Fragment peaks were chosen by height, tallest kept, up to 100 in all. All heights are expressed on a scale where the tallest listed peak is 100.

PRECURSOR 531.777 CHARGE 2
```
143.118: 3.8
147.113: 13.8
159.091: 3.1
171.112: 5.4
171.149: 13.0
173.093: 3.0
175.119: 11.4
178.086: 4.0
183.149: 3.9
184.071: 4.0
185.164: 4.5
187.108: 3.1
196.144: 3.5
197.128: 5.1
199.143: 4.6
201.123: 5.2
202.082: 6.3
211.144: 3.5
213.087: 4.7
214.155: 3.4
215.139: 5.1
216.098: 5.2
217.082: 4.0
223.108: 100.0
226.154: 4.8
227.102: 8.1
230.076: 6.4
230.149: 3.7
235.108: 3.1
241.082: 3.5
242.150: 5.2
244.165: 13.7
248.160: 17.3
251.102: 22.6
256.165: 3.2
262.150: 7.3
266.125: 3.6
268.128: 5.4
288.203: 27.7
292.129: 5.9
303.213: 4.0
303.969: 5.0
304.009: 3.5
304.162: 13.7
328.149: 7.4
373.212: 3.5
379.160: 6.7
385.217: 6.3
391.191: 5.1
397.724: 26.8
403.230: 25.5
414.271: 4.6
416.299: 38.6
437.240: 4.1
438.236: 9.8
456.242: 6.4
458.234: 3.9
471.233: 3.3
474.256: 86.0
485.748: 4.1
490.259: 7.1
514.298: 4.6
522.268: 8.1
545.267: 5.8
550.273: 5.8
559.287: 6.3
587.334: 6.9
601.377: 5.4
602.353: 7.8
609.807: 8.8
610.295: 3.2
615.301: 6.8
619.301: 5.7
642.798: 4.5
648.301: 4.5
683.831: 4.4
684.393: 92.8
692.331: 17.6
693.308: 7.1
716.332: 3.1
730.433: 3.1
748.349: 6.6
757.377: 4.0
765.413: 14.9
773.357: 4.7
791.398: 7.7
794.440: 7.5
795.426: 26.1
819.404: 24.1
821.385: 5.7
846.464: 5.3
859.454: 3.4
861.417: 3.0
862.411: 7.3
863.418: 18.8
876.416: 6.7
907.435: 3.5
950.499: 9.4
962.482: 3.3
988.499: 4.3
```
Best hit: SYQPLPETK
ID confidence: 0.99
Other possibilities: none found
Formula: C48H75N11O16; Backbone bonds with an ion: 6 of 8; Protein match: Receptor expression-enhancing protein (REEP3, A6QQT6); Residues whose order the peaks leave open: S1-Y2, P6-E7
Assigned peaks: 147.113: y1 +K | 248.160: y2 +T | 474.256: y4 +PE | 587.334: y5 +L | 684.393: y6 +P | 251.102: b2 +SY | 379.160: b3 +Q | 230.149: y2-H2O | 456.242: y4-H2O | 794.440: y7-H2O | 795.426: y7-NH3 | 397.724: y7-H2O++ | 223.108: a2 | 183.149: int PL-CO | 211.144: int PL | 227.102: int PE | 292.129: int YQ | 328.149: int PET | 437.240: int PLPE
Probably mixed in: GHAYSVTGAEEVESR [z=3] - 175.119: y1 | 262.150: y2 | 266.125: b3 | 391.191: y3 | 490.259: y4 | 619.301: y5 | 716.332: b7 | 748.349: y6 | 773.357: b8

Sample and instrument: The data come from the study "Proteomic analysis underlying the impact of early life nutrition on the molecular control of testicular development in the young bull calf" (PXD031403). Sample: Bos taurus. Experimental condition: material: testes parenchyma. The digesting enzyme was trypsin. Instrument and fragmentation method: Q Exactive, HCD.